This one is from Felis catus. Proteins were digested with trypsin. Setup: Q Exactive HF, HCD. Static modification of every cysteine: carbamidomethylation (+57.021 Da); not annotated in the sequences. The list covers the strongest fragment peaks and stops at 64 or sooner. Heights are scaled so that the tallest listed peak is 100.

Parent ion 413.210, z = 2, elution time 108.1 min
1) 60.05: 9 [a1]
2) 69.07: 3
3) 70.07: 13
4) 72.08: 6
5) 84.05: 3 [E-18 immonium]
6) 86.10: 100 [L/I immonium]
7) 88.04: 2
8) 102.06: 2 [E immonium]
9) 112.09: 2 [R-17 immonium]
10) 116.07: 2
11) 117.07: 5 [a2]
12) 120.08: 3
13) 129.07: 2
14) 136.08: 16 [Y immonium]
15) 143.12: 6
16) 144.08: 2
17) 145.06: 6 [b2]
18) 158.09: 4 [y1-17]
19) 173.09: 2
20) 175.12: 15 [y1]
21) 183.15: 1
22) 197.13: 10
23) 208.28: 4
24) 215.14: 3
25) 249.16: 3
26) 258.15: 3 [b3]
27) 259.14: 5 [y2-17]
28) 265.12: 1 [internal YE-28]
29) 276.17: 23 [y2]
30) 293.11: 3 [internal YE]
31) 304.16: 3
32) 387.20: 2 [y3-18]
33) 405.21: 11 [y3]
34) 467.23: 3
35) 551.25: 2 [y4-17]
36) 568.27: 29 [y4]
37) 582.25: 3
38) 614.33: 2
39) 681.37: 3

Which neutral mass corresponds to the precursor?
Take the m/z, subtract 1.00728, multiply what remains by 2, and you get 824.405 Da.

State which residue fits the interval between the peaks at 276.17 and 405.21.
Observed difference: 129.04. Matching residue: glutamate (E). Residue mass: 129.04.

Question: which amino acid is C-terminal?
Arginine (R)

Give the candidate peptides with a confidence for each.
SGIYETR (0.99)